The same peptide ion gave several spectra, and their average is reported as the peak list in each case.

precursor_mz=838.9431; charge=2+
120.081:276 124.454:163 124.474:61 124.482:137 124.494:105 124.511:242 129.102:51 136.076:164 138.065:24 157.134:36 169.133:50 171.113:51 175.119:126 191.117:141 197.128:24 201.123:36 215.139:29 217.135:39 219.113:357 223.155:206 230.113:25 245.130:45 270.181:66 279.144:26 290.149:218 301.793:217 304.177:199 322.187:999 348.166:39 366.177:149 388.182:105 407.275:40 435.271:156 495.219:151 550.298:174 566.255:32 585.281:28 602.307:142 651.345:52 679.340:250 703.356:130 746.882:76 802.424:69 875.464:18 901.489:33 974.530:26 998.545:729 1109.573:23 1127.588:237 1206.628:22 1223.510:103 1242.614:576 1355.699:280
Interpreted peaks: y1 +R (175.119) | y5 (602.307) | y6 +T (703.356) | y7 +V (802.424) | y8 +V (901.489) | y9 +P (998.545) | y10 +E (1127.588) | y11 +D (1242.614) | y12 +I (1355.699) | y13^2 +H (746.882) | b3 +AIH (322.187) | b4 +I (435.271) | b5 +D (550.298) | b6 +E (679.340) | b8 +PV (875.464) | b9 +V (974.530) | y5-17 (585.281) | y10-18 (1109.573) | b3-18 (304.177) | a2 (157.134) | a4 (407.275) | a6 (651.345) | int. PV-28 (169.133) | int. PV (197.128) | int. VT (201.123) | int. HID (366.177) | int. HIDE (495.219)
Matches:
- AIHIDEPVVTPMQAR (confidence 0.99)
Mods: none | Elemental formula: C73H121N21O22S | Calculated mass: 1675.8716 Da | Bond coverage: 10 of 14 | Protein match: Glutaminase 2 (glsA2, P0A6W0) | Species: Escherichia coli | Residues the ladder does not order: A1-I2, P11-A14

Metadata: Derived from Escherichia coli. Spectra were acquired by HCD fragmentation.